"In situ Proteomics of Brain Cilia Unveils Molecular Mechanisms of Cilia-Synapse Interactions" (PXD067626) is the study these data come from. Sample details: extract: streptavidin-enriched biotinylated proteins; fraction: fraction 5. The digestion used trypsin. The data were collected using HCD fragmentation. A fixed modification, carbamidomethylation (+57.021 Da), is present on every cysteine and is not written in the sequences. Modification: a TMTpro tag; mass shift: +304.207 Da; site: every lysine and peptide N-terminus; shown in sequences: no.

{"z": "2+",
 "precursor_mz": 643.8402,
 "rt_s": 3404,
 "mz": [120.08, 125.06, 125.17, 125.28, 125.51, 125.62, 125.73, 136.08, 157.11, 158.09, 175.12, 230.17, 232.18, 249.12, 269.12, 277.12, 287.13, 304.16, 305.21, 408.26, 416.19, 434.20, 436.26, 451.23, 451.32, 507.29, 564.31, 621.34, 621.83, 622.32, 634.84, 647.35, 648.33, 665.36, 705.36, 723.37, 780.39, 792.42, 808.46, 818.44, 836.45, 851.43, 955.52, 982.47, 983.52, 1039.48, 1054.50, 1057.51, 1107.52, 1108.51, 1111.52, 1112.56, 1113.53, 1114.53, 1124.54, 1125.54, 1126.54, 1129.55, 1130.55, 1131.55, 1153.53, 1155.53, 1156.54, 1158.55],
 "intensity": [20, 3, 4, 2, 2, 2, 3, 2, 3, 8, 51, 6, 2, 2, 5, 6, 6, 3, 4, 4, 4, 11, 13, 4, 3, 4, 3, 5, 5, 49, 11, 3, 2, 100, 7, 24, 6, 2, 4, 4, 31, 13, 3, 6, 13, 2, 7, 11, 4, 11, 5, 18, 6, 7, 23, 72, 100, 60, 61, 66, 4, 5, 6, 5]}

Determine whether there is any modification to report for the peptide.
Nope.

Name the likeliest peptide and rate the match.
MADTLFER
Assignment confidence: 0.99

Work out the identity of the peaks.
y1 at 175.12, y2 at 304.16, y3 at 451.23, y4 at 564.31, y5 at 665.36, y6 at 780.39, y7 at 851.43, b1 at 436.26, b2 at 507.29, b3 at 622.32, b4 at 723.37, b5 at 836.45, b6 at 983.52, b7 at 1112.56, y1-H2O at 157.11, y1-NH3 at 158.09, y2-NH3 at 287.13, y3-NH3 at 434.20, y5-H2O at 647.35, y5-NH3 at 648.33, b4-H2O at 705.36, b5-H2O at 818.44, a1 at 408.26, a5 at 808.46, a6 at 955.52, p-H2O++ at 634.84, internal FE-CO at 249.12, internal FE at 277.12, immonium F at 120.08, cleaved tag at 305.21